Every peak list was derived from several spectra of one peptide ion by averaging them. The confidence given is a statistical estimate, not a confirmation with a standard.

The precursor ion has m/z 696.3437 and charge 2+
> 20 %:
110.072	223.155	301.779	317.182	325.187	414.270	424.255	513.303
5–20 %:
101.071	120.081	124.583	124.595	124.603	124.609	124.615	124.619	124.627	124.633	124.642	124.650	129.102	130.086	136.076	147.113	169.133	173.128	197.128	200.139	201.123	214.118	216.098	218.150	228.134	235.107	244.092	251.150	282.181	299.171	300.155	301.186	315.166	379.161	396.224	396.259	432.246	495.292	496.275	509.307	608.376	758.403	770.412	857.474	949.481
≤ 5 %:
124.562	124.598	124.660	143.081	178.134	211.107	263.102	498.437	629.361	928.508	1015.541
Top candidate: DFNSAVESQPGIK (90%)
Monoisotopic mass: 1390.6729 Da
Intensity explained: 17%
Cleavages seen: 8 of 12
Order taken from the database: D1-F2, S8-Q9, P10-I12
Marked peaks: y4 (414.270) | a2 (235.107) | imm. Q (101.071) | y1 (147.113) | y8 (857.474) | y1-H2O (129.102) | y4-H2O (396.259) | y7 (758.403) | y1-NH3 (130.086) | imm. F (120.081) | y10 (1015.541) | b2 (263.102) | y9 (928.508) | y6 (629.361)

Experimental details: Species: Escherichia coli. Precursor fragmentation: HCD.